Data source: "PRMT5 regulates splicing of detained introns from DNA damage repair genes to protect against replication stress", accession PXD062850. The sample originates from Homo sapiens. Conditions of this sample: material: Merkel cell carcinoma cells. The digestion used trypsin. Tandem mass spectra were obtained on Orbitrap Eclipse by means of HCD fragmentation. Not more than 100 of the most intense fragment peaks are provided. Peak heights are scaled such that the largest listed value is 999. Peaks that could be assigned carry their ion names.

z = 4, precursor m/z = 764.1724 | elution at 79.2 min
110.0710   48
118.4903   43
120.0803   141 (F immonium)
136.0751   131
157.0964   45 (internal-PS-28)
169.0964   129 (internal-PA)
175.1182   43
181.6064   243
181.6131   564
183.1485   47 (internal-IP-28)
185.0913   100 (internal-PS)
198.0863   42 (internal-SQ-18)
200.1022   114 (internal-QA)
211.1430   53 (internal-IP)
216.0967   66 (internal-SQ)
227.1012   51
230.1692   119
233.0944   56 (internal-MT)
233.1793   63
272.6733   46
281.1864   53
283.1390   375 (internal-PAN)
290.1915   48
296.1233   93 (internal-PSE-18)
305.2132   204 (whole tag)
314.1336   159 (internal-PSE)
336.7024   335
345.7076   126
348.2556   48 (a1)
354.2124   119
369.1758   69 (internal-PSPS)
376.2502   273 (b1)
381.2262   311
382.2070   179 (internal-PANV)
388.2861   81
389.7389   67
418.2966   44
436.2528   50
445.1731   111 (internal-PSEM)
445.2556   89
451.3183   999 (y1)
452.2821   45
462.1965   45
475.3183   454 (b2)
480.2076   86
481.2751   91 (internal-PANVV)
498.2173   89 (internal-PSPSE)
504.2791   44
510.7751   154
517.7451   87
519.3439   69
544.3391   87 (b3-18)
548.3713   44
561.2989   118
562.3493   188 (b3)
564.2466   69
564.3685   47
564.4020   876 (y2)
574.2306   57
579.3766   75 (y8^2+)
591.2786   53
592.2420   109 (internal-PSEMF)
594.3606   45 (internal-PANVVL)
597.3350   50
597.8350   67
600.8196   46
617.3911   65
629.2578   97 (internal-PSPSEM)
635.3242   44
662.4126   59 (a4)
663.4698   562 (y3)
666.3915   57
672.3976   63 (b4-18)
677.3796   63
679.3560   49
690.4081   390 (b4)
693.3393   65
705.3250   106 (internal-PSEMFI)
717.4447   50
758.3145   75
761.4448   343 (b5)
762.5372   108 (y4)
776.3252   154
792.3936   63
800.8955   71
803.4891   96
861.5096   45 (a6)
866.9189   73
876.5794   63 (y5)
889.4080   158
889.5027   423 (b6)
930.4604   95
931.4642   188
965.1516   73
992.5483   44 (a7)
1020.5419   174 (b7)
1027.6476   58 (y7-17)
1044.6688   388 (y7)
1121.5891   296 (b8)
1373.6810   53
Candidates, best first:
#1 [TMTpro]-AVSQAQMTPSPSEMFIPANVVLK[TMTpro], 0.99
Formula: C124[13C]14H227N29[15N]4O39S2
Monoisotopic mass: 3052.6586 Da
Error: +0.6 ppm
Explained intensity: 62%
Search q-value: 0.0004
From protein: Protein Hikeshi (HIKESHI, Q53FT3)
Position in protein: 157-179
Species: Homo sapiens
Neutral mass: 3052.660 Da
Order not fixed by the main ion series: P9-F15, P17-A18